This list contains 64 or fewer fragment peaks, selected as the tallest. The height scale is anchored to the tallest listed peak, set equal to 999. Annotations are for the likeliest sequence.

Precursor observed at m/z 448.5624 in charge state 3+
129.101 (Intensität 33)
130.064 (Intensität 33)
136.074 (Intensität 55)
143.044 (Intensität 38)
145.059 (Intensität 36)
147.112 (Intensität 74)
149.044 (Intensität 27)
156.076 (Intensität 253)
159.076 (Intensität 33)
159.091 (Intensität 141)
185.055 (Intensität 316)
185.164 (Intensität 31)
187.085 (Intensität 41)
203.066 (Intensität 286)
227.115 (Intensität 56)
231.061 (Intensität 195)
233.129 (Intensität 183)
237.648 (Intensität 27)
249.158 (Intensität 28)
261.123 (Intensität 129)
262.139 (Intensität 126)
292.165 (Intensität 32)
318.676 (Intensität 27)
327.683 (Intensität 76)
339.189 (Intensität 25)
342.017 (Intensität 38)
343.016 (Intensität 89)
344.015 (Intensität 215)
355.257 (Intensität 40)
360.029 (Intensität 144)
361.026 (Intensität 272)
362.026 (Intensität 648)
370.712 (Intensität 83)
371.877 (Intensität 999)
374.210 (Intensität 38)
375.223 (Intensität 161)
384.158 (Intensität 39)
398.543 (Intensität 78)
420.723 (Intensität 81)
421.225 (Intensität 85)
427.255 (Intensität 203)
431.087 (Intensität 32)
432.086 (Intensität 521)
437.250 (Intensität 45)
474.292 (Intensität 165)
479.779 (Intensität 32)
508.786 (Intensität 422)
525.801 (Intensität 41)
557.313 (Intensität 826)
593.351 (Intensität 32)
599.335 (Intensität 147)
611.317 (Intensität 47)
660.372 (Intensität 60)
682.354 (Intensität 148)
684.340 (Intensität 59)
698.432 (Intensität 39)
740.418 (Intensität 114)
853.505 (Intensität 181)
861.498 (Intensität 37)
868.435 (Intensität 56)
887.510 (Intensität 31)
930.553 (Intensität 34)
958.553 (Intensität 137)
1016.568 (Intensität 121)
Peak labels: 156.076 y1 | 227.115 y2 | 437.250 y4 | 593.351 y5 | 740.418 y6 | 370.712 y6²⁺ | 853.505 y7 | 427.255 y7²⁺ | 1016.568 y8 | 508.786 y8²⁺ | 557.313 y9²⁺ | 371.877 y9³⁺ | 231.061 b2 | 203.066 a2 | 374.210 int PYI | 136.074 imm. Y
Ranked matches:
* DDPYIFRPIAH (99%)
Chemical formula: C63H90N16O17 | Source protein: Pre-mRNA-splicing factor cwf10 (cwf10, O94316) | Taxon: Schizosaccharomyces pombe | Measured neutral mass: 1342.665 Da | Cleavage: one end was not made by the enzyme

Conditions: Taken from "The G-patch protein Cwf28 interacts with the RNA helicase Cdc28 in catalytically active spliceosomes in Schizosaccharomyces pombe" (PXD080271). Sample source (organism): Schizosaccharomyces pombe. Conditions of this sample: strain: h- cwf28-TAP::KanMX4; genotype: Cwf28 C-terminally TAP-tagged; material: tandem affinity purification eluate from cells; treatment: bait: Cwf28-TAP; medium: YE + 5S, 32 °C; extract: tandem affinity purification, tryptic digest. The proteins were cleaved with trypsin. MS/MS on LTQ Orbitrap Elite, fragmentation by HCD.